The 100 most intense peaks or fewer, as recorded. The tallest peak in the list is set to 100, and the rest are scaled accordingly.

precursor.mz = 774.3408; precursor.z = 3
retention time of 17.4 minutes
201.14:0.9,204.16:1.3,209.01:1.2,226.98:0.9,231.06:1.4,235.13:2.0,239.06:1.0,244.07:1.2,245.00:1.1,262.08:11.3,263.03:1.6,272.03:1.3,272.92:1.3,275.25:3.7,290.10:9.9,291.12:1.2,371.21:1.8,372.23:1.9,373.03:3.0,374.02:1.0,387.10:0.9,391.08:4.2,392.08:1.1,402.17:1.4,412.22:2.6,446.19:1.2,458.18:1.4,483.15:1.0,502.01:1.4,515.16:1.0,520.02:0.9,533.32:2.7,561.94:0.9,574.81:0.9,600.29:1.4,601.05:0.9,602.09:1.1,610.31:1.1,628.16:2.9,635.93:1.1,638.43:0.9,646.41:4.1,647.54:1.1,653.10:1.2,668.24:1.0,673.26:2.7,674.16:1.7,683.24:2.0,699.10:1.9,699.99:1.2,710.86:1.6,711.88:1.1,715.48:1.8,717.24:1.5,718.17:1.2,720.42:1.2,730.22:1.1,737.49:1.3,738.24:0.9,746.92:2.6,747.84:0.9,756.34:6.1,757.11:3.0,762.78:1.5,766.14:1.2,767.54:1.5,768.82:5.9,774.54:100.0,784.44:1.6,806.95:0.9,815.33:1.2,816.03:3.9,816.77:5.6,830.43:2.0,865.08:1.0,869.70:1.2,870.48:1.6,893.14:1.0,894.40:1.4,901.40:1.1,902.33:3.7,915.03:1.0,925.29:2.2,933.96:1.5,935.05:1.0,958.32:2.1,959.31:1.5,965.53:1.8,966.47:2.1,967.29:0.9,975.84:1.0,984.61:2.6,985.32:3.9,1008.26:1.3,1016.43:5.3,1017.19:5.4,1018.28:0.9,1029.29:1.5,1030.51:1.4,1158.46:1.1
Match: C[Carbamidomethyl]ETEGNPHTHEAGALSM[Oxidation]AHAGK
Probability: 95%
PTMs: carbamidomethylation on C1 and oxidation on M17
Chemical formula: C93H145N31O35S2
Theoretical neutral mass: 2319.9961 Da
Mass error: +1.9 ppm
Source protein: Peptidyl-prolyl cis-trans isomerase B (ppiB, P35137)
Residues: 72-93
Protein's organism: Bacillus subtilis
Measured neutral mass: 2320.001 Da
Residues the ladder does not order: C1-E2, E4-N6, T9-H10, A12-G13, S16-M17, G21-K22
What each peak is: y_2 = 204.16; a_2 = 262.08; b_2-H2O = 272.03; y_3 = 275.25; b_2 = 290.10; b_3 = 391.08; b_3+i = 392.08; y_4 = 412.22; y_5 = 483.15; y_11^2 = 515.16; y_14^2 = 699.10; b_13^2 = 710.86; y_7 = 717.24; b_14-NH3^2 = 738.24; y_15^2 = 767.54; y_16^2 = 816.03; y_8 = 830.43; y_9 = 901.40; b_8 = 925.29; y_20^2 = 1016.43; y_12 = 1158.46

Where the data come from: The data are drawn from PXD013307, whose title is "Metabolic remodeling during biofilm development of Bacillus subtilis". In terms of species, the sample is from Bacillus subtilis subsp. subtilis NCIB 3610 = ATCC 6051 = DSM 10. Cleaved with trypsin. Fragmentation was carried out by HCD. MS2 resolution: low (0.5 m/z tolerance).